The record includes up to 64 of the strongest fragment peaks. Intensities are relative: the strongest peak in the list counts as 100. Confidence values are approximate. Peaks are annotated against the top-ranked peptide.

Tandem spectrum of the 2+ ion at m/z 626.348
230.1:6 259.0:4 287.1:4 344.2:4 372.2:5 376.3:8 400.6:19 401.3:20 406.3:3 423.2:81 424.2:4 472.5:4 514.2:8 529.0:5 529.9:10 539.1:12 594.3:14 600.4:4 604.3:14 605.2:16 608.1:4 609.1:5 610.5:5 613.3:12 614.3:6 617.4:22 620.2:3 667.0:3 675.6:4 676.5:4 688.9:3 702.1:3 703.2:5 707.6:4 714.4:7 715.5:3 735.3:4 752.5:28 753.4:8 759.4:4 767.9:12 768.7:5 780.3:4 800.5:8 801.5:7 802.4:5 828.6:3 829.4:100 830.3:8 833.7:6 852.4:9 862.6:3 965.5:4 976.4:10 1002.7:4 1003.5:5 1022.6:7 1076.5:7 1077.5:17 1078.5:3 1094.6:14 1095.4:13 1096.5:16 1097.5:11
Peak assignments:
  423.2 y_3 +FTR
  852.4 y_7
  965.5 y_8 +I
  287.1 b_1 +[TMT6plex]-G
  514.2 b_3 +IN
  613.3 b_4 +V
  714.4 b_5 +T
  829.4 b_6 +D
  976.4 b_7 +F
  1077.5 b_8 +T
  372.2 a_2
  617.4 precursor-H2O++
  424.2 y_3 M+1
  614.3 b_4 M+1
  715.5 b_5 M+1
  830.3 b_6 M+1
  1078.5 b_8 M+1
Best match: [TMT6plex]-GINVTDFTR
Assignment confidence: 0.99
Modifications: a TMT 6/10/11-plex tag on the N-terminus
Elemental formula: C52[13C]4H91N14[15N]O17
Peptide ends: one end was not made by the enzyme

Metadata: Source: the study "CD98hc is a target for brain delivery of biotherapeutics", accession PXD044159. The sample is from Homo sapiens. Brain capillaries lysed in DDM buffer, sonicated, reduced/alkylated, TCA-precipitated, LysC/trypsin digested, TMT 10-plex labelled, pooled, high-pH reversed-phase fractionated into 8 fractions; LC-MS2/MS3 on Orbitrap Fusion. Digestion was done with trypsin. The measurements used Orbitrap Fusion as the mass spectrometer and CID for fragmentation. Fragment masses are of low resolution, good to about 0.5 m/z.